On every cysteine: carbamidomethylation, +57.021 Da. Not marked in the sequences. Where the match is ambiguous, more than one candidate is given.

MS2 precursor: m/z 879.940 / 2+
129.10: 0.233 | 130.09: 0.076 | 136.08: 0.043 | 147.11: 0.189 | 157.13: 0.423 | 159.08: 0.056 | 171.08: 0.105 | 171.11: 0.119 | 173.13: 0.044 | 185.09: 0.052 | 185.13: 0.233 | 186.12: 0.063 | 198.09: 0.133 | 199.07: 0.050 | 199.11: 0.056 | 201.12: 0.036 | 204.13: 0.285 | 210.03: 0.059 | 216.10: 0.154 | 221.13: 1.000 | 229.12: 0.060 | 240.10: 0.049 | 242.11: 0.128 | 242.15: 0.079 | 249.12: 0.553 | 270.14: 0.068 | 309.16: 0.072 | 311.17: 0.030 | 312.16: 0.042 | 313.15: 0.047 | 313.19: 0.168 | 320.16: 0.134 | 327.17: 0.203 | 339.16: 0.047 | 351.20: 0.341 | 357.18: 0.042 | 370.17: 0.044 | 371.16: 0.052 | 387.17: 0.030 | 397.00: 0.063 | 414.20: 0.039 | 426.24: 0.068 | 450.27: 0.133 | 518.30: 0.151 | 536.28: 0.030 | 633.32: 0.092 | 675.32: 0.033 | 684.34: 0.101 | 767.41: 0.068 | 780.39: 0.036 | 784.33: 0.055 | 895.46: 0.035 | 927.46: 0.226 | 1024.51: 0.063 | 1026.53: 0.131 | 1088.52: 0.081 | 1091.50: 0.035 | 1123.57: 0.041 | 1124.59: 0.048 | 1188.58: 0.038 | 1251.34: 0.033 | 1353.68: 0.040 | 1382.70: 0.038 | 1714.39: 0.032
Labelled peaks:
y1: 147.11
y2: 204.13
y3: 351.20
y4: 450.27
y6: 684.34
y9: 1088.52
b2: 185.13
b3: 313.19
y1-H2O: 129.10
y1-NH3: 130.09
y2-H2O: 186.12
y7-CH4SO: 767.41
y9-CH4SO: 1024.51
y13-CH4SO: 1382.70
a2: 157.13
int VEQ: 357.18
Rank 1: ALQSTAVEQFSM(+15.99)VFGK
Confidence in the match: almost certain, 99%
Bonds covered: 8 of 15
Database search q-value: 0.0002
Precursor neutral mass: 1757.865 Da
Order not fixed by the main ion series: A1-L2, S4-V7, E8-F10, S11-M12

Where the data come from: Species of origin: Mus musculus. The sample: material: heart mitochondria; extract: digitonin, BN-PAGE gel slices. Cleaved with trypsin. Instrument for these spectra: Q Exactive. Note that fragments of known charge are reported as if singly charged.